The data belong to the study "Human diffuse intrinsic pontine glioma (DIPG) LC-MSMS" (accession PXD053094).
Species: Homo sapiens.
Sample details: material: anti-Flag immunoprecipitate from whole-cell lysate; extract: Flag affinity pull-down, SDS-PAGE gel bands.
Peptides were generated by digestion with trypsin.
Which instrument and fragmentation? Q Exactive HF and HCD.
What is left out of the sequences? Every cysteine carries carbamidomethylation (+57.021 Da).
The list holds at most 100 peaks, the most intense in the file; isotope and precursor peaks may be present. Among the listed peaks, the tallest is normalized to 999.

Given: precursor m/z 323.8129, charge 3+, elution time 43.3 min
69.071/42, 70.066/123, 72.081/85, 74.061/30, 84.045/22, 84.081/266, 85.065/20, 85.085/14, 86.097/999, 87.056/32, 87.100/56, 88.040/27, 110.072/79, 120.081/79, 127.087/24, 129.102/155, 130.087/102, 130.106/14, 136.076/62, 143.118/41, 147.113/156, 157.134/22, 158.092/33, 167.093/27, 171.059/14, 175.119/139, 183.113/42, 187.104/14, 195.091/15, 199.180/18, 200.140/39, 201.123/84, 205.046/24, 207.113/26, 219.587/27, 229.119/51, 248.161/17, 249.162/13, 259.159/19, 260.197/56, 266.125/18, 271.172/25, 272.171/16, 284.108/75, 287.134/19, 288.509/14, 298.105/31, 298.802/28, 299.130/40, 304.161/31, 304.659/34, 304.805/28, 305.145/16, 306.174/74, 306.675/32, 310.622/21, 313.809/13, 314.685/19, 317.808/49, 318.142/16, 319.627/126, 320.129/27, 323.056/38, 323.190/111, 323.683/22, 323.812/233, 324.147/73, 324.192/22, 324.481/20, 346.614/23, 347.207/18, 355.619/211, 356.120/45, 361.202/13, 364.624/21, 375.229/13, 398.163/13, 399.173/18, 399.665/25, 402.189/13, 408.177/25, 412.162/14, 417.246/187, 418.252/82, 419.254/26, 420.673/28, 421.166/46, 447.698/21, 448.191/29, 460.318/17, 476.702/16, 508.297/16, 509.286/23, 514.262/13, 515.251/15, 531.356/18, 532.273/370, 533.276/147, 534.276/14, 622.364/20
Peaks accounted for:
- imm. L/I, 86.097
- imm. K-NH3, 84.081
- precursor+++, 323.812
- y1, 147.113
- y1-H2O, 129.102
- imm. P, 70.066
- y1-NH3, 130.087
- imm. V, 72.081
- precursor+++ 13C, 324.147
- imm. L/I 13C, 87.100
- y2, 260.197
- precursor-H2O+++, 317.808
- y1++, 74.061
- y8-NH3++, 448.191
- y8+++, 304.805
- imm. D, 88.040
- y7-NH3++, 399.665
- y7++, 408.177
- a2, 127.087
- y8-H2O++, 447.698
- precursor+++ 13C2, 324.481
- y7-H2O++, 399.173
- precursor-H2O+++ 13C, 318.142
- y1-H2O 13C, 130.106
- imm. K-NH3 13C, 85.085
- y3, 375.229
Interpretation: GPSSVEDIK plus a calcium ion in place of two protons (+37.947 Da), site not determined (outside chance, 35%) or anything else (favoured, 65%)
Observed mass: 968.417 Da